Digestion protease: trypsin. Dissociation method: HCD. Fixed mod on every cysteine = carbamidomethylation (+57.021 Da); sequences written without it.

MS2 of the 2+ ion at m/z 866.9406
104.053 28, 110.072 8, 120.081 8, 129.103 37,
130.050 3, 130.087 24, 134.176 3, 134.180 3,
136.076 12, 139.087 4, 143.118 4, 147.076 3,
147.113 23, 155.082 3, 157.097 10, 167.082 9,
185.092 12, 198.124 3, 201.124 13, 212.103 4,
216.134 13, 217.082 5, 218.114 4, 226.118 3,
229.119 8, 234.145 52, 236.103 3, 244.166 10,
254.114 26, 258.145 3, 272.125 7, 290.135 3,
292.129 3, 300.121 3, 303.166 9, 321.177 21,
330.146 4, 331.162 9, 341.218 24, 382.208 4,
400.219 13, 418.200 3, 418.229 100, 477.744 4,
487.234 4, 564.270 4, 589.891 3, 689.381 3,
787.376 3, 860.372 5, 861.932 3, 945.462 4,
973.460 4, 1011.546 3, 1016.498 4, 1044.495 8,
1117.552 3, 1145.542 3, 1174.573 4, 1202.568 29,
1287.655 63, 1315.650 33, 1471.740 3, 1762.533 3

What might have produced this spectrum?
1. (+42.01)-MMPSRTNLATGLPSSK, 0.99

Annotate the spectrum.
147.113 is y1 | 234.145 is y2 | 321.177 is y3 | 418.229 is y4 | 689.381 is y7 | 860.372 is b7 | 973.460 is b8 | 487.234 is b8++ | 1044.495 is b9 | 1145.542 is b10 | 1202.568 is b11 | 1315.650 is b12 | 129.103 is y1-H2O | 130.087 is y1-NH3 | 216.134 is y2-H2O | 303.166 is y3-H2O | 400.219 is y4-H2O | 564.270 is b10-H2O++ | 945.462 is a8 | 1016.498 is a9 | 1117.552 is a10 | 1174.573 is a11 | 1287.655 is a12 | 157.097 is internal PS-CO | 167.082 is internal PS-H2O | 185.092 is internal PS | 254.114 is internal PSS-H2O | 272.125 is internal PSS | 104.053 is imm M

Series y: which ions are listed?
y1, y2, y3, y4 and y7.

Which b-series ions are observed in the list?
b7, b8, b9, b10, b11 and b12.